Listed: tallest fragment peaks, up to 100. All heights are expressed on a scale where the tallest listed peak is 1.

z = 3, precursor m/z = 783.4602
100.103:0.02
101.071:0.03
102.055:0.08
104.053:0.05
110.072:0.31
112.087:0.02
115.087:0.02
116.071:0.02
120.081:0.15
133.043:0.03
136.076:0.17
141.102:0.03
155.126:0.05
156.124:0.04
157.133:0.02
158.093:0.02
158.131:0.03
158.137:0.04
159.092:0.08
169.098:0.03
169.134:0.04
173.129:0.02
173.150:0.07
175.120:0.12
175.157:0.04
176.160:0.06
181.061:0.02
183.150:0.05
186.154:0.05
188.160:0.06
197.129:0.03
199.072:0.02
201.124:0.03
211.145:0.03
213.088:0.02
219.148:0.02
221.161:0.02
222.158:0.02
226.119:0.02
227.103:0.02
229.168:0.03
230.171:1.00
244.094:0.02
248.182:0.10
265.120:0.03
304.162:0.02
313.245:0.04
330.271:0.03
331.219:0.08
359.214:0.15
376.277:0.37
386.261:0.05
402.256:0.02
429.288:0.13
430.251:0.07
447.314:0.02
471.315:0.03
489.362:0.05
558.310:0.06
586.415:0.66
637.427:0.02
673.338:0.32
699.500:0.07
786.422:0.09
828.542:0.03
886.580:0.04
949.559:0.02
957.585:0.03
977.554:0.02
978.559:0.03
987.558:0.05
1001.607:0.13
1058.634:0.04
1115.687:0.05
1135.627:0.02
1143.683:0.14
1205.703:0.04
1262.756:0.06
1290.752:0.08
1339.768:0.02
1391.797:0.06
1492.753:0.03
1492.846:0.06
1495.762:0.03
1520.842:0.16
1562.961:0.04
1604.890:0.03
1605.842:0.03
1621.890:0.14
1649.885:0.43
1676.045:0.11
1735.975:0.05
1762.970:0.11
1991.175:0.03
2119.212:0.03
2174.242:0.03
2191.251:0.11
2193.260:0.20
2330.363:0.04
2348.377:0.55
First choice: (+229.16)-EAQDIK(+229.16)FTEEIPLK(+229.16)
Posterior probability: 99%
Molecular formula: C99[13C]12H181N20[15N]3O31
Error: -0.8 ppm
Bond coverage: 13 of 13
Protein: Insulin-like growth factor 2 mRNA-binding protein 3 (IGF2BP3, O00425)
Location: 267-280
Precursor neutral mass: 2347.359 Da
Peak annotations: tag ion = 230.171; y3 = 586.415; precursor = 2348.377; b10 = 1649.885; y1 = 376.277; b4 = 673.338; b9 = 1520.842; b1 = 359.214; imm(F) = 120.081; b6 = 1143.683; a10 = 1621.890; b11 = 1762.970; y10 = 1676.045; b5 = 786.422; b7 = 1290.752; imm(E) = 102.055; a1 = 331.219; b2 = 430.251; y4 = 699.500; a7 = 1262.756; b3 = 558.310; b8 = 1391.797; a9 = 1492.846; a6 = 1115.687; y2 = 489.362; y8 = 1205.703; y7 = 1058.634; y9 = 1562.961; imm(Q) = 101.071; y5 = 828.542; y6 = 957.585; a2 = 402.256

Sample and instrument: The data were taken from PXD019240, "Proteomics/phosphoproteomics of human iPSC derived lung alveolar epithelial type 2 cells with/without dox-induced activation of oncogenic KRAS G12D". The sample originates from Homo sapiens. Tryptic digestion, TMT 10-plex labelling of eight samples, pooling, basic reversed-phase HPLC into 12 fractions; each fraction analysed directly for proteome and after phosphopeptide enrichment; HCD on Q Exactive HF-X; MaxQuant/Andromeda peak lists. The sample: strain: iPSC line with NKX2-1 GFP and SFTPC tdTomato reporters; material: iPSC-derived alveolar epithelial type 2 cells; genotype: doxycycline-inducible KRAS G12D in AAVS1; extract: whole proteome; tmt mix: doxycycline vs vehicle. The enzyme used for digestion was trypsin. Instrument | Q Exactive HF-X. Peaks come from MaxQuant's processed lists, in which most multiply charged fragments are given as 1+.